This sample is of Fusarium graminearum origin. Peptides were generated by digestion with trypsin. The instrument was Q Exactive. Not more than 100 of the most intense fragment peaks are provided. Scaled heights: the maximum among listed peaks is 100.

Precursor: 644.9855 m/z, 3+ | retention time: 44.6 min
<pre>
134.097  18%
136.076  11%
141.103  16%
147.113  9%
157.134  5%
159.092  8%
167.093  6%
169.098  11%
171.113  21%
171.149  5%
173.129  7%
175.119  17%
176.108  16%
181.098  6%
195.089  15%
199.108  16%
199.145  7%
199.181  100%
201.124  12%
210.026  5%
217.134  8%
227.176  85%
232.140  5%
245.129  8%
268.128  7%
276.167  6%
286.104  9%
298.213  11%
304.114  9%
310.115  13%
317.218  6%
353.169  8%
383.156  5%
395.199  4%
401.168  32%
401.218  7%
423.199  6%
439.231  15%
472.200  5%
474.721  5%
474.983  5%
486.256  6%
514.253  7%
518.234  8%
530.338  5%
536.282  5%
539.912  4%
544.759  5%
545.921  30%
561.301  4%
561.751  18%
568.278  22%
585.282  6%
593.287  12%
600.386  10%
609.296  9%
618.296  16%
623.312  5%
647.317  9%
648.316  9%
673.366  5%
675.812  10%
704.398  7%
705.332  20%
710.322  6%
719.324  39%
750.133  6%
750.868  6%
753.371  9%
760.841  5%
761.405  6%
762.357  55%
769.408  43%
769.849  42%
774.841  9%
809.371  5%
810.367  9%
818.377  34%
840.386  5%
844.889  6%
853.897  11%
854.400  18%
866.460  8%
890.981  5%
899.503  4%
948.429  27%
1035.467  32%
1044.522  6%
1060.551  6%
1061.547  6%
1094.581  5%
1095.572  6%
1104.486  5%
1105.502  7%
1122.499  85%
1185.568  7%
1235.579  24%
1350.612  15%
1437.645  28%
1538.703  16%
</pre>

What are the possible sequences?
1) LLAPTSDISSWGHEYTR | very strong, 99%

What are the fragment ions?
  175.119 y1
  276.167 y2
  439.231 y3
  568.278 y4
  705.332 y5
  353.169 y5^2
  762.357 y6
  948.429 y7
  474.721 y7^2
  1035.467 y8
  518.234 y8^2
  1122.499 y9
  561.751 y9^2
  1235.579 y10
  618.296 y10^2
  1350.612 y11
  675.812 y11^2
  1437.645 y12
  719.324 y12^2
  1538.703 y13
  769.849 y13^2
  818.377 y14^2
  545.921 y14^3
  853.897 y15^2
  227.176 b2
  298.213 b3
  1104.486 y9-H2O
  609.296 y10-H2O^2
  710.322 y12-H2O^2
  760.841 y13-H2O^2
  809.371 y14-H2O^2
  844.889 y15-H2O^2
  199.181 a2
  141.103 int AP-CO
  167.093 int GH-CO
  169.098 int AP
  171.113 int PT-CO
  173.129 int IS-CO
  181.098 int PT-H2O
  195.089 int GH
  199.108 int PT
  201.124 int IS
  286.104 int TSD-H2O
  304.114 int TSD
  401.168 int PTSD
  514.253 int PTSDI
  136.076 imm Y
  159.092 imm W
  854.400 y15^2 M+1